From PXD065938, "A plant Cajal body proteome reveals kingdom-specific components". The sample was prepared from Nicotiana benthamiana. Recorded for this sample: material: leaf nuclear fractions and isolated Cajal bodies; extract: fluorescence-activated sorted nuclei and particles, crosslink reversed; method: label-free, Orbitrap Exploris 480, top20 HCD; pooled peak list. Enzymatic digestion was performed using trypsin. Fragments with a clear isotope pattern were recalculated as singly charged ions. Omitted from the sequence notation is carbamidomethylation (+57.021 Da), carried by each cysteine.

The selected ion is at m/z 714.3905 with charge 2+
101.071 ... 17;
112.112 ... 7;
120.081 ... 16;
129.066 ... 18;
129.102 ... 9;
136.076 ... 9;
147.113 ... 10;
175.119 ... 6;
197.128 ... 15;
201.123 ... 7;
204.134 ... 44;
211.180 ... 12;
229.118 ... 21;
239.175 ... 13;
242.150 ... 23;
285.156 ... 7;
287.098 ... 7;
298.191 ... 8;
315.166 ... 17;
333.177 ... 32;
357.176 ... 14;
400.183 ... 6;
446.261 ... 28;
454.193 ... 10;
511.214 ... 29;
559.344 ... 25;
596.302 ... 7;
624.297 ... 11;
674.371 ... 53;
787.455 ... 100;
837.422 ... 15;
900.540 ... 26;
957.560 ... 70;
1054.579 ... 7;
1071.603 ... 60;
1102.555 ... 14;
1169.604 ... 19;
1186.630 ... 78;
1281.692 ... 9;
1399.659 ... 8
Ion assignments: 147.113 -> y1; 204.134 -> y2; 333.177 -> y3; 446.261 -> y4; 559.344 -> y5; 674.371 -> y6; 787.455 -> y7; 900.540 -> y8; 957.560 -> y9; 1071.603 -> y10; 1186.630 -> y11; 129.066 -> b2; 242.150 -> b3; 357.176 -> b4; 129.102 -> y1-H2O; 315.166 -> y3-H2O; 1054.579 -> y10-NH3; 1169.604 -> y11-NH3; 454.193 -> b5-NH3; 511.214 -> b6-NH3; 624.297 -> b7-NH3; 101.071 -> a2; 201.123 -> internal LD-CO; 229.118 -> internal LD; 285.156 -> internal NGL; 287.098 -> internal DNG; 400.183 -> internal LDNG
Top candidate: GALDNGLLDLLEGK [confident]
Mods: none; Chemical formula: C62H106N16O22; Calculated monoisotopic mass: 1426.7668 Da; Mass error: -0.2 ppm; Cleavages seen: 12 of 13; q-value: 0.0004; Order not fixed by the main ion series: G1-A2